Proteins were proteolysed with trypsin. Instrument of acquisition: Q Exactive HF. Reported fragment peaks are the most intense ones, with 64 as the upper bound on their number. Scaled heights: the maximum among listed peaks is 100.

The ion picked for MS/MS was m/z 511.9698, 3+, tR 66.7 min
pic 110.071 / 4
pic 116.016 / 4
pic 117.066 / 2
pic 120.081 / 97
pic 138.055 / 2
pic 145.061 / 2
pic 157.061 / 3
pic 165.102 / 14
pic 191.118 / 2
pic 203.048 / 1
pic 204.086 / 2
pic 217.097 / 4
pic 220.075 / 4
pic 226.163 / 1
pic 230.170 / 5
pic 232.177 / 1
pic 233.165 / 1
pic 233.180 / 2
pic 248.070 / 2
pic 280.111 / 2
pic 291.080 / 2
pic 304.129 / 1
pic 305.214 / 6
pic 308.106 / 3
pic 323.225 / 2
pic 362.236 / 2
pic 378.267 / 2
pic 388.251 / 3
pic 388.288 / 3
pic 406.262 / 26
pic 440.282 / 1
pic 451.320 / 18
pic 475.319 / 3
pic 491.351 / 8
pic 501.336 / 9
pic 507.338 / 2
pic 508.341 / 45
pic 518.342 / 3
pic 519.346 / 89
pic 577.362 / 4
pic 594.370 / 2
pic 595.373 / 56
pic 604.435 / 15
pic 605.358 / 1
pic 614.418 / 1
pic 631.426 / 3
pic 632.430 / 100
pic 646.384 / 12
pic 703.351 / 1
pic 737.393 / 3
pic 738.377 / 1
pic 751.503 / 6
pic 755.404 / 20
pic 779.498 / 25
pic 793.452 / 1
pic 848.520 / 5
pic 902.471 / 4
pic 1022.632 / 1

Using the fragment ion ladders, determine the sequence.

Taking the precursor at m/z 511.9698 with its charge of 3+, we get a neutral mass of 1532.888 Da.

Series: y; read from: C-terminus; start: water plus a proton (19.018):
y1 451.320: +432.302 = K(+304.21)
y2 508.341: +57.021 = G
y3 595.373: +87.032 = S
y4 755.404: +160.031 = C(+57.02)
y5 902.471: +147.067 = F
Interval from the last y ion to the full peptide (MH+): 631.42 = an open gap

b series, N-terminal residue first, counted from a proton (1.007):
b1 406.262: +405.255 = T with the terminal +304.21
b2 519.346: +113.084 = L/I
b3 632.430: +113.084 = L/I
b4 779.498: +147.068 = F

The peptide assignment is [TMTpro]-TLIFC[Carbamidomethyl]SGK[TMTpro], for which the calculated mass is 1532.888 Da. Telling L from I takes more than these masses.

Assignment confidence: 0.99
Ions assigned: 117.07 = internal-SG-CO, 120.08 = imm(F), 145.06 = internal-SG, 220.08 = internal-C[Carbamidomethyl]S-CO, 226.16 = y(1)++, 248.07 = internal-C[Carbamidomethyl]S, 280.11 = internal-FC[Carbamidomethyl]-CO, 305.21 = intact tag, 308.11 = internal-FC[Carbamidomethyl], 378.27 = a(1), 406.26 = b(1), 451.32 = y(1), 491.35 = a(2), 501.34 = b(2)-H2O, 508.34 = y(2), 519.35 = b(2), 577.36 = y(3)-H2O, 595.37 = y(3), 604.44 = a(3), 614.42 = b(3)-H2O, 632.43 = b(3), 737.39 = y(4)-H2O, 738.38 = y(4)-NH3, 751.50 = a(4), 755.40 = y(4), 779.50 = b(4), 902.47 = y(5)